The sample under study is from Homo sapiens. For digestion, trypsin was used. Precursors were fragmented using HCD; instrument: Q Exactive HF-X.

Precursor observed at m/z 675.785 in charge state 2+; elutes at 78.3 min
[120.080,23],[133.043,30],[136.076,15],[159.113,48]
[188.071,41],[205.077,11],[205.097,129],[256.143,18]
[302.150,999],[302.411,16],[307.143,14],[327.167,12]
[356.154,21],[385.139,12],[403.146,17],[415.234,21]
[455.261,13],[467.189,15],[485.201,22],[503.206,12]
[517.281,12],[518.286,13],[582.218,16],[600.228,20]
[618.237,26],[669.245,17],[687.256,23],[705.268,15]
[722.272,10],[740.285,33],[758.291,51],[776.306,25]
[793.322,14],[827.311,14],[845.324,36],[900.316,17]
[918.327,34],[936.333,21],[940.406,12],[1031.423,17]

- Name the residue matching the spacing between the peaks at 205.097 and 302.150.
  Between the peaks lies a gap of 97.053, matching proline (P), for which the residue mass is 97.053.

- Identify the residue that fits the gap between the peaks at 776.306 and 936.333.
  The match is cysteine (C) with carbamidomethylation: gap 160.027, residue mass 160.031.

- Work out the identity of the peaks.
  205.097 y1 +W; 302.150 y2 +P; 415.234 y3 +I; 503.206 b6; 618.237 b7 +D; 705.268 b8 +S; 776.306 b9 +A; 936.333 b10 +C(+57.02); 356.154 b5-H2O; 485.201 b6-H2O; 600.228 b7-H2O; 687.256 b8-H2O; 758.291 b9-H2O; 918.327 b10-H2O; 403.146 int(GTED); 133.043 C(cam) immonium

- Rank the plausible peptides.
  SGAGTEDSAC(+57.02)IPW [99%]

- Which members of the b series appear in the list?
  b6, b7, b8, b9 and b10.

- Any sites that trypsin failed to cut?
  No, none.

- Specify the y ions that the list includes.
  y1, y2 and y3.

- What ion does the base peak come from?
  Ion: y2. m/z: 302.150. Corresponds to the last 2 residues (PW), charge 1+.